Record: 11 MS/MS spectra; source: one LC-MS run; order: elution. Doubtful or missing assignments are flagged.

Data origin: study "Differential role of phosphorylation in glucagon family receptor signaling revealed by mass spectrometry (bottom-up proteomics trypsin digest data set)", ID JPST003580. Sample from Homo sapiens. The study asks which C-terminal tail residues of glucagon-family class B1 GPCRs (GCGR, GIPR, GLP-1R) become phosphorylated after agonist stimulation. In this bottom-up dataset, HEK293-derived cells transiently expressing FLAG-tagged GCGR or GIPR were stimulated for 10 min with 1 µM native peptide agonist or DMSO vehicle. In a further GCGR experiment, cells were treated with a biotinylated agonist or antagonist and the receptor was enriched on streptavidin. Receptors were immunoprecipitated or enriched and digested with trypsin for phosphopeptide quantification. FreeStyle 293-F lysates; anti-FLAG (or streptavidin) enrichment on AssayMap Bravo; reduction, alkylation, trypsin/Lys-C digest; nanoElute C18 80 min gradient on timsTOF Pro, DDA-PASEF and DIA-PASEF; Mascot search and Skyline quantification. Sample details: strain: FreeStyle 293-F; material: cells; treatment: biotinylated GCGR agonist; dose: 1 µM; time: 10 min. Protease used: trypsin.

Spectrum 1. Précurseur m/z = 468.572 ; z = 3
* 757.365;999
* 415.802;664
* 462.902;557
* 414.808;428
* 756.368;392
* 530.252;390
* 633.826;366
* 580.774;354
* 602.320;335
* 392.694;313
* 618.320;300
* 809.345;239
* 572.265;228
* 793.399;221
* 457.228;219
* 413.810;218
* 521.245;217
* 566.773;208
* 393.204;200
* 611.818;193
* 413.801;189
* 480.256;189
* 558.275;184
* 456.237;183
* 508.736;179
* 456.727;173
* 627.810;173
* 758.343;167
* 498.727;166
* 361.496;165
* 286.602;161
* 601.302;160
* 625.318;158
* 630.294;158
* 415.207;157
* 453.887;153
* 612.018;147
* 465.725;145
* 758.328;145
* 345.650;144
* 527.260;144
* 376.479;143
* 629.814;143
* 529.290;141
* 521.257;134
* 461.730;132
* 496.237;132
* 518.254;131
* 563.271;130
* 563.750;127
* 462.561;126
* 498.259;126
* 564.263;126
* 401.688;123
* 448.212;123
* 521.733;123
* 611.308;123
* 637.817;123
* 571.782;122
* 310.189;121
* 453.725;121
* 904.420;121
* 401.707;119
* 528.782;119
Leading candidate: unassigned

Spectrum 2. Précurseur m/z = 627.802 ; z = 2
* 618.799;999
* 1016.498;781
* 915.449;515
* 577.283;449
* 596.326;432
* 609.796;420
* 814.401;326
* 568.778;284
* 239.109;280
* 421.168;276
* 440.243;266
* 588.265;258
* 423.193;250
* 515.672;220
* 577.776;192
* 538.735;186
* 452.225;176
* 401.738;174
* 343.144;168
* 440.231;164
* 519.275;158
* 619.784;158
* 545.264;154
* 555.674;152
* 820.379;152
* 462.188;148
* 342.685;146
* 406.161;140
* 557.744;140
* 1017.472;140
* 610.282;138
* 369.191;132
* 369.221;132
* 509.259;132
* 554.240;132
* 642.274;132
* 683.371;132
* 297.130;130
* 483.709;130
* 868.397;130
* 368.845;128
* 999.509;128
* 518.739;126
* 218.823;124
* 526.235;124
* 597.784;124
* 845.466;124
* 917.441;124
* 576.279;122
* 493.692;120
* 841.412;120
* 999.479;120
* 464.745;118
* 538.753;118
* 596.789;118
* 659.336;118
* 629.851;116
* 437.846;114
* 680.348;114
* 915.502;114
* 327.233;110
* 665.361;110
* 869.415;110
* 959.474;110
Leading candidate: THTTMSGVAH[Carbamidomethyl]R - 70%; or something else - 30%
Peak labels:
  440.231 y3
  596.326 y5
  683.371 y6
  814.401 y7
  915.449 y8
  1016.498 y9
  577.283 y10^2
  665.361 y6-H2O
  999.479 y9-NH3
  568.778 y10-NH3^2
  423.193 b4-H2O
  554.240 b5-H2O
  868.397 b9-H2O
  618.799 prec-H2O^2

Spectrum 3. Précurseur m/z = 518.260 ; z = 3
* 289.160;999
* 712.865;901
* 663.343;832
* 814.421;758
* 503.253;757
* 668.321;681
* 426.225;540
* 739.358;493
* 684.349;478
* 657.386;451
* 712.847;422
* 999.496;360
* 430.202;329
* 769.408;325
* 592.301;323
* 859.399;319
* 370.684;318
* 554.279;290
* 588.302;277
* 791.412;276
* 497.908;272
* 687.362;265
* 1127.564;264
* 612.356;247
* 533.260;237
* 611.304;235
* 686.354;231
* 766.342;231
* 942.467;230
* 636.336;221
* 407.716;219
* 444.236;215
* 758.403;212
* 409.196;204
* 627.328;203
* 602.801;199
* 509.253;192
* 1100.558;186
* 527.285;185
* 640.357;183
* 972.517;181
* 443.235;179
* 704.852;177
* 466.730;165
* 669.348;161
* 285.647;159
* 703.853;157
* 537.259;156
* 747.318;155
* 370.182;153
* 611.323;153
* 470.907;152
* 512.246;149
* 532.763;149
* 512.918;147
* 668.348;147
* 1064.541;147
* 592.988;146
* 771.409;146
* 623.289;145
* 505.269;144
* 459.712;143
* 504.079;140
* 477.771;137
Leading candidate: [Carbamidomethyl]-AGFRPVEAGGQHGGR - 85%; or something else - 15%
Modified residues: carbamidomethylation on the N-terminus; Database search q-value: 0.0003
Peak labels:
  289.160 y3
  426.225 y4
  554.279 y5
  611.304 y6
  668.321 y7
  739.358 y8
  370.182 y8^2
  1064.541 y11
  532.763 y11^2
  684.349 y13^2
  712.865 y14^2
  814.421 b7
  407.716 b7^2
  443.235 b8^2
  942.467 b9
  999.496 b10
  1127.564 b11
  409.196 y4-NH3
  537.259 y5-NH3
  703.853 y14-H2O^2
  668.348 b6-NH3

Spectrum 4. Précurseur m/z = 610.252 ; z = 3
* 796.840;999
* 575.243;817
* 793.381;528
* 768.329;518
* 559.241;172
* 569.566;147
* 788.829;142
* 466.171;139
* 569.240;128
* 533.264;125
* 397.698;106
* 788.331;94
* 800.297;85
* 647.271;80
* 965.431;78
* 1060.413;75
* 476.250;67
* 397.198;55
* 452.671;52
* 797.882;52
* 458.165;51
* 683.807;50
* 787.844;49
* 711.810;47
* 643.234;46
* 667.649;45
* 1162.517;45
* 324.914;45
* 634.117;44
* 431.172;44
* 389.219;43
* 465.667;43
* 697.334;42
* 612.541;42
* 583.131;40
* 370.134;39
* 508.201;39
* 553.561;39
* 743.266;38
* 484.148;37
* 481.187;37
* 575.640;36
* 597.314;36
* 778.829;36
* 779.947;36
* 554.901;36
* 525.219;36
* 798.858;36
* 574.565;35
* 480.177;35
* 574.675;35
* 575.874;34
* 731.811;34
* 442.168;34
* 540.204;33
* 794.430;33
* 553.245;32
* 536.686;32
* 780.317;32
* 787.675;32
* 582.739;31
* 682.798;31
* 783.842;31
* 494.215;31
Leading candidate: MGGGGAMNM[Carbamidomethyl]GDPYGSGGQK - 15%; or [Carbamidomethyl]-MGGGGAMNMGDPYGSGGQK - 10%; or MGGGGAM[Carbamidomethyl]NMGDPYGSGGQK - 5%; or something else - 70%
Peak labels (top candidate):
  389.219 y4
  476.250 y5
  533.264 y6
  793.381 y8
  397.198 y8^2
  965.431 y10
  431.172 b6

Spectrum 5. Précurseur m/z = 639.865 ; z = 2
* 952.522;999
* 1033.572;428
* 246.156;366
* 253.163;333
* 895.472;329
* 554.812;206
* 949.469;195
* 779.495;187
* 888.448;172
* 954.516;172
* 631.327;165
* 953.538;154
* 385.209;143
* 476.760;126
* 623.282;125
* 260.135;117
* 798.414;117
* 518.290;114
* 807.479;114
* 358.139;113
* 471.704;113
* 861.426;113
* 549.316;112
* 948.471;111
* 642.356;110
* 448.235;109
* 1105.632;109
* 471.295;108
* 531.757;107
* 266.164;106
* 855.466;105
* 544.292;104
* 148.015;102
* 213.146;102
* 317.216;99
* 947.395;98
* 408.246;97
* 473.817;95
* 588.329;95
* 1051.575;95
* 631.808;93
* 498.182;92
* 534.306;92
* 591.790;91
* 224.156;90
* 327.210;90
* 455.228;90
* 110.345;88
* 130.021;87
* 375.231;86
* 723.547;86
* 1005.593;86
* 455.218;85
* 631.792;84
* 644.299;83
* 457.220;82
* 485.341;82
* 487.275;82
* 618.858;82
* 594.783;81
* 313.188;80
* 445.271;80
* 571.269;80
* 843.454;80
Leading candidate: [Carbamidomethyl]-LRPAAAGLPEAR - 85%; or something else - 15%
Modified residues: carbamidomethylation on the N-terminus; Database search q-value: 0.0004
Peak labels:
  246.156 y2
  642.356 y6
  855.466 y9
  952.522 y10
  476.760 y10^2
  554.812 y11^2
  327.210 b2
  807.479 b8
  1033.572 b10
  455.228 y4-NH3
  549.316 b5-NH3
  544.292 b11-NH3^2
  313.188 internal AAGL

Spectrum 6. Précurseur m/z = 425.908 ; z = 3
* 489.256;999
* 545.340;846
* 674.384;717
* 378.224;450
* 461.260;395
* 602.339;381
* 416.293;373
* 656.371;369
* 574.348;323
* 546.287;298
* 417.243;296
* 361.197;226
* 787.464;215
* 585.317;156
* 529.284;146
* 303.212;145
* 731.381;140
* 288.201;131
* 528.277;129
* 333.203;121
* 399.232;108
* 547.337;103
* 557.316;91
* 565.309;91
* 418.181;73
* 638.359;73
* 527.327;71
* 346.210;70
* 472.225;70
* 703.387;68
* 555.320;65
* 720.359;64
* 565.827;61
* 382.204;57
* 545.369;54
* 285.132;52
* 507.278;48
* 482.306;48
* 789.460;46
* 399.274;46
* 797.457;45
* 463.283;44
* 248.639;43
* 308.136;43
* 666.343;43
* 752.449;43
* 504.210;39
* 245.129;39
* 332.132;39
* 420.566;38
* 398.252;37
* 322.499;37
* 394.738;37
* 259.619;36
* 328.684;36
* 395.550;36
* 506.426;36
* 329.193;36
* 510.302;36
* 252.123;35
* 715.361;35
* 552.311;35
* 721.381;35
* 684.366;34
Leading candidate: [Carbamidomethyl]-RFQLEELRK - 70%; or something else - 30%
Peak labels:
  303.212 y2
  416.293 y3
  545.340 y4
  674.384 y5
  787.464 y6
  361.197 b2
  489.256 b3
  245.129 b3^2
  602.339 b4
  731.381 b5
  565.309 b8^2
  399.274 y3-NH3
  527.327 y4-H2O
  656.371 y5-H2O
  472.225 b3-NH3
  585.317 b4-NH3
  333.203 a2
  461.260 a3
  574.348 a4
  703.387 a5
  638.359 prec^2
  399.232 internal ELR
  528.277 internal EELR

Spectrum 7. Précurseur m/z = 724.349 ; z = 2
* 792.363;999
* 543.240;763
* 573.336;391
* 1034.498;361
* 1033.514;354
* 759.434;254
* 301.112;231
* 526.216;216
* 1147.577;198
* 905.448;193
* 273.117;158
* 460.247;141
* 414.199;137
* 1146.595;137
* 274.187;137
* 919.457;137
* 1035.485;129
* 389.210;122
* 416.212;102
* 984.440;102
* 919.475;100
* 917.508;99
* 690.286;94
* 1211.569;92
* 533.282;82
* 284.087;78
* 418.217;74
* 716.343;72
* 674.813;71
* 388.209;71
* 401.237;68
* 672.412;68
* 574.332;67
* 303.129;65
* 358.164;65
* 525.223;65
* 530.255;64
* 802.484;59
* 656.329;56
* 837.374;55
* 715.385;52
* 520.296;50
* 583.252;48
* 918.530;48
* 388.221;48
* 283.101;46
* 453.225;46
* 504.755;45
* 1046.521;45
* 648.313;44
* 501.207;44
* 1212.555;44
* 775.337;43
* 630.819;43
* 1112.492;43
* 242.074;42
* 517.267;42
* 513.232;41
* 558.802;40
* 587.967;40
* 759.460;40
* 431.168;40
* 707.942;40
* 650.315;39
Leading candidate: [Carbamidomethyl]-NELEIPGQYDGR - 15%; or NE[Carbamidomethyl]LEIPGQYDGR - 15%; or something else - 70%
Peak labels (top candidate):
  792.363 y7
  905.448 y8
  453.225 y8^2
  1034.498 y9
  1147.577 y10
  301.112 b2
  414.199 b3
  543.240 b4
  656.329 b5
  775.337 y7-NH3
  283.101 b2-H2O
  284.087 b2-NH3
  525.223 b4-H2O
  526.216 b4-NH3
  273.117 a2

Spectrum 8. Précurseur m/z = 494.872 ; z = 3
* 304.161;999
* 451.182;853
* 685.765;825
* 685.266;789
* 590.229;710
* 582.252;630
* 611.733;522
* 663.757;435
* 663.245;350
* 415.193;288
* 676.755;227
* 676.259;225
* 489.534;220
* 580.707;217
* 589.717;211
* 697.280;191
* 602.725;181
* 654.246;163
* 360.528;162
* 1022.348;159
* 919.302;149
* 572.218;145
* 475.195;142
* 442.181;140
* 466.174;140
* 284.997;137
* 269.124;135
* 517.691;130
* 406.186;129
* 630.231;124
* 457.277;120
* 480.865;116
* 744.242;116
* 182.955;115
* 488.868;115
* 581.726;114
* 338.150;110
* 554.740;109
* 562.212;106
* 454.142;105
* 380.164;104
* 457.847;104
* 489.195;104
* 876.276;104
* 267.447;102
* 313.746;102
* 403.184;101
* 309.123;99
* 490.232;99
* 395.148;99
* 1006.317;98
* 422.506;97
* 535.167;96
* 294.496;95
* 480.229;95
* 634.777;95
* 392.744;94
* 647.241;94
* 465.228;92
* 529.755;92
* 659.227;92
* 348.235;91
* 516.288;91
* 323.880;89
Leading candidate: IFTSIGEDYDER with a calcium ion in place of two protons (+37.947 Da); the site is not settled - 90%
Peak labels:
  304.161 y2
  582.252 y4
  697.280 y5
  517.691 y8^2
  611.733 y10^2
  685.266 y11^2
  602.725 y10-H2O^2
  676.259 y11-H2O^2
  676.755 y11-NH3^2
  488.868 prec-H2O^3
  489.195 prec-NH3^3
  685.765 y11^2 M+1

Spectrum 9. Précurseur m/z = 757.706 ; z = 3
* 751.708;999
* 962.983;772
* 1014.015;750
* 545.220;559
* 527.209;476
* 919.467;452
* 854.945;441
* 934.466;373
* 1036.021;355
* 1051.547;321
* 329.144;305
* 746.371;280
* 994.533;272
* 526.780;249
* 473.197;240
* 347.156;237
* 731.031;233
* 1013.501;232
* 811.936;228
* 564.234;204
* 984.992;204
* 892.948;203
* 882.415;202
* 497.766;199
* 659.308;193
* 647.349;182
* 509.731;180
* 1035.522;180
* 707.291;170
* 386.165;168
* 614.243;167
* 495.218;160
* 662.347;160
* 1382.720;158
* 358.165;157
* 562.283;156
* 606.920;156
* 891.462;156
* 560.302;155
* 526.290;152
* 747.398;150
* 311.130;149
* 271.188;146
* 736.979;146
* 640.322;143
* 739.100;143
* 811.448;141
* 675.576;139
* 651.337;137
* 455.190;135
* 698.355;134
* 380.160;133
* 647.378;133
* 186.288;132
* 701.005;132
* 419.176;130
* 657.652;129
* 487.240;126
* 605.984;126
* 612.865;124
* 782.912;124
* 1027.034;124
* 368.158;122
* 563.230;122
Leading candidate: unidentified

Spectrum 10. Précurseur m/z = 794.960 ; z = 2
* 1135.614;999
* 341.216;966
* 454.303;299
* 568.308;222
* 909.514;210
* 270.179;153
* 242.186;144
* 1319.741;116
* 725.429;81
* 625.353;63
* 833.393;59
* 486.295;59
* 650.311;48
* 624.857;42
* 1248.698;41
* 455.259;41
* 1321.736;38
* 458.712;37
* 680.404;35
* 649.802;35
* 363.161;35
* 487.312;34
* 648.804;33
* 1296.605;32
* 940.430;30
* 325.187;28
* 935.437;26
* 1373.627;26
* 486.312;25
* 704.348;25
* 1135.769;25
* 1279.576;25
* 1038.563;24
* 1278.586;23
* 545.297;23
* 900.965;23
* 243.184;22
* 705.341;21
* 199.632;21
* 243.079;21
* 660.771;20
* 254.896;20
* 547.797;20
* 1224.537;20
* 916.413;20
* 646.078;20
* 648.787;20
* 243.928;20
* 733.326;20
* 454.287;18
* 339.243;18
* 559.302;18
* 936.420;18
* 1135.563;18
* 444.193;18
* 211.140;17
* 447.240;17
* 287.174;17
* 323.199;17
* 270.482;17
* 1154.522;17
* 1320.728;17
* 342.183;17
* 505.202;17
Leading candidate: [Carbamidomethyl]-VLALPEPSPAAPTLR - 70%; or something else - 30%
Peak labels:
  486.295 y4
  725.429 y7
  909.514 y9
  455.259 y9^2
  1038.563 y10
  1135.614 y11
  568.308 y11^2
  1248.698 y12
  624.857 y12^2
  1319.741 y13
  270.179 b2
  341.216 b3
  454.303 b4
  680.404 b6
  559.302 y11-H2O^2
  242.186 a2

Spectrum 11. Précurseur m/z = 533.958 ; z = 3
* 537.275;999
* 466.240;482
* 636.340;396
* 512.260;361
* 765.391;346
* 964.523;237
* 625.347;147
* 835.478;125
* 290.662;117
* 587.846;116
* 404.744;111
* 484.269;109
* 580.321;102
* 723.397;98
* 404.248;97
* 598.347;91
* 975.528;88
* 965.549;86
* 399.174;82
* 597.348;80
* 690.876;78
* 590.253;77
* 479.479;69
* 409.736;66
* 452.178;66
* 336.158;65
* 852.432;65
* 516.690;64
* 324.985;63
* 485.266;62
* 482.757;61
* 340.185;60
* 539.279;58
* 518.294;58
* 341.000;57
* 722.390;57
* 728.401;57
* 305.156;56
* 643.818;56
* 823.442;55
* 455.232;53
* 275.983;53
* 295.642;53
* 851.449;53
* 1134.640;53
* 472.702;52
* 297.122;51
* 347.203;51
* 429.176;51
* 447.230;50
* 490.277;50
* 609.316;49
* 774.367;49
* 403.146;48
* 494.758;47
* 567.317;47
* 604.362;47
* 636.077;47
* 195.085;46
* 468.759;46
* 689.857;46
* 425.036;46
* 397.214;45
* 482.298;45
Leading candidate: [Carbamidomethyl]-LGFHLPLEVAYQR - 40%; or LGFH[Carbamidomethyl]LPLEVAYQR - 35%; or something else - 25%
Peak labels (top candidate):
  466.240 y3
  537.275 y4
  636.340 y5
  765.391 y6
  975.528 y8
  512.260 b4
  625.347 b5
  722.390 b6
  835.478 b7
  964.523 b8
  482.757 b8^2
  1134.640 b10
  347.203 a3
  597.348 a5
  340.185 internal PLE